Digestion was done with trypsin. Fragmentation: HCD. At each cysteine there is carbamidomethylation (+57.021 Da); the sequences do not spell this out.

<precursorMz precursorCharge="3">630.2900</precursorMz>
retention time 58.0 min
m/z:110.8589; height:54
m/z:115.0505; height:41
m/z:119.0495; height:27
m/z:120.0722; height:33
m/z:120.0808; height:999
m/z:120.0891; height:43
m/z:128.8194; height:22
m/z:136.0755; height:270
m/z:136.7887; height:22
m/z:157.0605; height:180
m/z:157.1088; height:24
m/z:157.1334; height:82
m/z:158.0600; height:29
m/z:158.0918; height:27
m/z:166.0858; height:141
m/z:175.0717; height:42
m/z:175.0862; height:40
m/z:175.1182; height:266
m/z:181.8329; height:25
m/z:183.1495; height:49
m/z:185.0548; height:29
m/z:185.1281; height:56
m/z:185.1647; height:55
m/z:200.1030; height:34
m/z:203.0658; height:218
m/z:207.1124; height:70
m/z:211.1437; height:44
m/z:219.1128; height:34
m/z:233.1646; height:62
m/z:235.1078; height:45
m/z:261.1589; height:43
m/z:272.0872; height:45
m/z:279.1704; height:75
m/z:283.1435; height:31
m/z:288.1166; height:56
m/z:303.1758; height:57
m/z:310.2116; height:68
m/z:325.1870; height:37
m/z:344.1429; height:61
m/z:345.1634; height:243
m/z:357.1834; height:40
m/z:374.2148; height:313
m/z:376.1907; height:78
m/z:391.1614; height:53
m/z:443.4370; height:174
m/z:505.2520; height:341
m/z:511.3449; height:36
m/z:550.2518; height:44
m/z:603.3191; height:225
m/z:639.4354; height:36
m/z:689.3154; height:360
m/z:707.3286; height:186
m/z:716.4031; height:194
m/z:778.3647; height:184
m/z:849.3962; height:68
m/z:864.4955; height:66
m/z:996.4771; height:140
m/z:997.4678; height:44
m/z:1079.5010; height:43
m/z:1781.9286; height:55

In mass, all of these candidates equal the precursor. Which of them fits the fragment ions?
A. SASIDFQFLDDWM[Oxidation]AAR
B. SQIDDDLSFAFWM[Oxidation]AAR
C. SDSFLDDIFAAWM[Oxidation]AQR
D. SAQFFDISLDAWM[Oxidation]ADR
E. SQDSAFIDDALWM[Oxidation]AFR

C, peptide SDSFLDDIFAAWM[Oxidation]AQR. Matched b and y fragment ions: 1 for A, 1 for B, 9 for C, 1 for D and 1 for E.

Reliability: 0.85
Alternatives: SDSFLDDIFAAW[Oxidation]MAQR, 0.15
Ions assigned (first sequence):
120.0808,F immonium
157.1088,y1-H2O
158.0918,y1-NH3
175.0717,a2
175.1182,y1
185.0548,b2-H2O
200.1030,internal AQ
203.0658,b2
207.1124,internal SF-CO
219.1128,internal FA
233.1646,internal FL-CO
235.1078,internal SF
261.1589,internal FL
272.0872,b3-H2O
303.1758,y2
344.1429,internal LDD
357.1834,y3-NH3
374.2148,y3
550.2518,b5
707.3286,y5
778.3647,y6
849.3962,y7
996.4771,y8